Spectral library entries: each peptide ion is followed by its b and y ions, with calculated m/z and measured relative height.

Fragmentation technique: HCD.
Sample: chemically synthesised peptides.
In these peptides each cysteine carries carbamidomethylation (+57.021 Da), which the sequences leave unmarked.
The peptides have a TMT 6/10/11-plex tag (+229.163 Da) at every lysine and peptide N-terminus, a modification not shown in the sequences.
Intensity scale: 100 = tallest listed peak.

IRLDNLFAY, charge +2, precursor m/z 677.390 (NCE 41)
Mz=182.081 y=27 label=y1
Mz=253.118 y=9 label=y2
Mz=343.254 y=5 label=b1
Mz=364.237 y=100 label=b4^2+
Mz=421.258 y=60 label=b5^2+
Mz=477.800 y=27 label=b6^2+
Mz=499.355 y=5 label=b2
Mz=551.335 y=10 label=b7^2+
Mz=612.439 y=3 label=b3
Mz=727.466 y=31 label=b4
Mz=841.509 y=45 label=b5
Mz=954.593 y=21 label=b6
Mz=1101.662 y=7 label=b7

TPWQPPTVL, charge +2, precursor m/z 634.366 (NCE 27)
Mz=231.170 y=4 label=y2
Mz=331.218 y=4 label=b1
Mz=429.271 y=3 label=y4
Mz=526.324 y=62 label=y5
Mz=614.350 y=7 label=b3
Mz=742.409 y=100 label=b4
Mz=1037.562 y=4 label=b7

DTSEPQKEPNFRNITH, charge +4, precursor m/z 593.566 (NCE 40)
Mz=156.077 y=100 label=y1
Mz=257.124 y=11 label=y2
Mz=345.197 y=15 label=b1
Mz=446.245 y=11 label=b2
Mz=499.762 y=3 label=y8^2+
Mz=533.277 y=20 label=b3
Mz=570.648 y=1 label=y12^3+
Mz=622.848 y=9 label=b7^2+
Mz=630.004 y=9 label=b12^3+
Mz=640.353 y=1 label=y5
Mz=662.319 y=38 label=b4
Mz=668.018 y=12 label=b13^3+
Mz=687.369 y=15 label=b8^2+
Mz=705.713 y=4 label=b14^3+
Mz=739.395 y=5 label=b15^3+
Mz=742.912 y=1 label=y10^2+
Mz=759.372 y=2 label=b5
Mz=787.421 y=3 label=y6
Mz=792.917 y=3 label=b10^2+
Mz=855.468 y=3 label=y12^2+
Mz=866.451 y=2 label=b11^2+
Mz=887.431 y=2 label=b6
Mz=901.464 y=2 label=y7
Mz=998.517 y=7 label=y8
Mz=1127.559 y=1 label=y9

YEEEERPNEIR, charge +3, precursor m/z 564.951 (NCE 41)
Mz=175.119 y=81 label=y1
Mz=288.203 y=100 label=y2
Mz=314.674 y=12 label=y5^2+
Mz=392.725 y=16 label=y6^2+
Mz=393.234 y=27 label=b1
Mz=417.246 y=6 label=y3
Mz=457.246 y=36 label=y7^2+
Mz=521.767 y=9 label=y8^2+
Mz=522.276 y=42 label=b2
Mz=531.289 y=15 label=y4
Mz=533.256 y=17 label=b6^2+
Mz=581.783 y=2 label=b7^2+
Mz=586.289 y=10 label=y9^2+
Mz=628.341 y=88 label=y5
Mz=638.804 y=24 label=b8^2+
Mz=650.810 y=7 label=y10^2+
Mz=651.319 y=49 label=b3
Mz=703.325 y=37 label=b9^2+
Mz=780.361 y=41 label=b4
Mz=909.404 y=15 label=b5

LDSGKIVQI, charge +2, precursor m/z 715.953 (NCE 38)
Mz=260.160 y=6 label=y2
Mz=343.254 y=29 label=b1
Mz=359.229 y=1 label=y3
Mz=458.281 y=66 label=b2
Mz=480.300 y=46 label=b5^2+
Mz=536.842 y=79 label=b6^2+
Mz=545.313 y=9 label=b3
Mz=586.376 y=100 label=b7^2+
Mz=602.335 y=5 label=b4
Mz=650.405 y=75 label=b8^2+
Mz=886.592 y=9 label=y6
Mz=959.593 y=5 label=b5
Mz=973.624 y=24 label=y7
Mz=1072.677 y=6 label=b6
Mz=1088.651 y=18 label=y8
Mz=1171.745 y=5 label=b7

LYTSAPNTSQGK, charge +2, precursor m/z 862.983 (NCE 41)
Mz=343.254 y=100 label=b1
Mz=376.276 y=17 label=y1
Mz=433.297 y=35 label=y2
Mz=506.318 y=39 label=b2
Mz=561.356 y=14 label=y3
Mz=607.365 y=30 label=b3
Mz=648.388 y=18 label=y4
Mz=694.397 y=37 label=b4
Mz=749.435 y=10 label=y5
Mz=765.434 y=18 label=b5
Mz=863.478 y=9 label=y6
Mz=960.531 y=27 label=y7
Mz=976.530 y=2 label=b7
Mz=1031.568 y=5 label=y8
Mz=1077.578 y=1 label=b8
Mz=1118.600 y=4 label=y9
Mz=1164.610 y=1 label=b9
Mz=1219.648 y=2 label=y10

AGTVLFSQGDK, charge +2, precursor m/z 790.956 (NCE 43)
Mz=301.207 y=30 label=b1
Mz=358.229 y=28 label=b2
Mz=376.276 y=100 label=y1
Mz=459.276 y=73 label=b3
Mz=491.303 y=9 label=y2
Mz=548.324 y=24 label=y3
Mz=558.345 y=75 label=b4
Mz=671.429 y=49 label=b5
Mz=676.383 y=10 label=y4
Mz=763.415 y=21 label=y5
Mz=818.497 y=15 label=b6
Mz=905.529 y=7 label=b7
Mz=910.483 y=15 label=y6
Mz=1023.567 y=9 label=y7
Mz=1033.588 y=3 label=b8
Mz=1122.636 y=4 label=y8
Mz=1205.636 y=4 label=b10
Mz=1223.683 y=3 label=y9
Mz=1280.705 y=3 label=y10